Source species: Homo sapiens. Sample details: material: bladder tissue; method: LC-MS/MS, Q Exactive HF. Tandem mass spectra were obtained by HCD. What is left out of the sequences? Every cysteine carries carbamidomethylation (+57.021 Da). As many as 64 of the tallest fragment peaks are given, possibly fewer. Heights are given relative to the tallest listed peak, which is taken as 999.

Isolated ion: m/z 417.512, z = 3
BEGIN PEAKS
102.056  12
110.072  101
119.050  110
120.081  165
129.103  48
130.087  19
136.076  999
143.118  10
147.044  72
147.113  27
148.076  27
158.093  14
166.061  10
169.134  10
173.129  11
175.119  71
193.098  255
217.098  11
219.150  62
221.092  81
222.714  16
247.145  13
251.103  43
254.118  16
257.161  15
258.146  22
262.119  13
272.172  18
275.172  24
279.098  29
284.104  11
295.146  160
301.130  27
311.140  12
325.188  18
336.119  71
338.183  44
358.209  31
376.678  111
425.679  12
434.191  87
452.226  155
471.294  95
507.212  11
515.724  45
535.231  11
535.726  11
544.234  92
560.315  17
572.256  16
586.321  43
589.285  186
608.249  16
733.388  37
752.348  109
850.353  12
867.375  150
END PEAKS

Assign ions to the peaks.
ion	m/z
y1 +R	175.119
y2 +Y	338.183
y3 +N	452.226
y4 +H	589.285
y4(2+)	295.146
y5 +Y	752.348
y5(2+)	376.678
y6 +D	867.375
y6(2+)	434.191
y7(2+) +Y	515.724
y8(2+) +G	544.234
b2 +YG	221.092
y1-17	158.093
y4-17	572.256
y6-17	850.353
y6-17(2+)	425.679
y7-17(2+)	507.212
y8-18(2+)	535.231
y8-17(2+)	535.726
a2	193.098
internal-YD-28	251.103
internal-YD	279.098
internal-YH	301.130
internal-GYD	336.119
imm(H)	110.072
imm(Y)	136.076

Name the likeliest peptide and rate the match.
YGYDYHNYR
Estimated probability: 0.99